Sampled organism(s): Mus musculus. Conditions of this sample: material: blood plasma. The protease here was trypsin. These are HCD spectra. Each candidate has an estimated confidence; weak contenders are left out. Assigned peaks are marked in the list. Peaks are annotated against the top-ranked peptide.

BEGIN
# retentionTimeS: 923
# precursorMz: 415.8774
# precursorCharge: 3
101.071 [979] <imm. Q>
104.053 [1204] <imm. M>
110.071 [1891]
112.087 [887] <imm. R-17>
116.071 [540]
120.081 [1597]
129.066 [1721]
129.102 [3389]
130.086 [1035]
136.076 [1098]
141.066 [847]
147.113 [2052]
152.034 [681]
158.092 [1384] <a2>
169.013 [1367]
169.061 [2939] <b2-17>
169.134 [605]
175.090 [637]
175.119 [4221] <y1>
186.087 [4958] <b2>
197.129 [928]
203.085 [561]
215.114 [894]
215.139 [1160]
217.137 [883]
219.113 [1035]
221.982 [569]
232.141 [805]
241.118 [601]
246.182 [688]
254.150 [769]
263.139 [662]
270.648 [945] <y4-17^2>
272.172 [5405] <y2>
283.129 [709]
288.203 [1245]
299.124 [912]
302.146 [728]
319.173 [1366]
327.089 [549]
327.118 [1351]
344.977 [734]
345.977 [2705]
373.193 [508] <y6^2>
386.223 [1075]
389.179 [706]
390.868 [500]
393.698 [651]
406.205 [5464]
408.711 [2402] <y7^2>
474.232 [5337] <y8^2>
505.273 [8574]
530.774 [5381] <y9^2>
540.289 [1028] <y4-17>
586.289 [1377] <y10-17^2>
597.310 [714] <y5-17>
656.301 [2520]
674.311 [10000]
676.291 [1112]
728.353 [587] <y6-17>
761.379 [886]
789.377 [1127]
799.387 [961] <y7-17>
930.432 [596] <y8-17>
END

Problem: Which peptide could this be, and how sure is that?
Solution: GQIMAMGREPR (99%)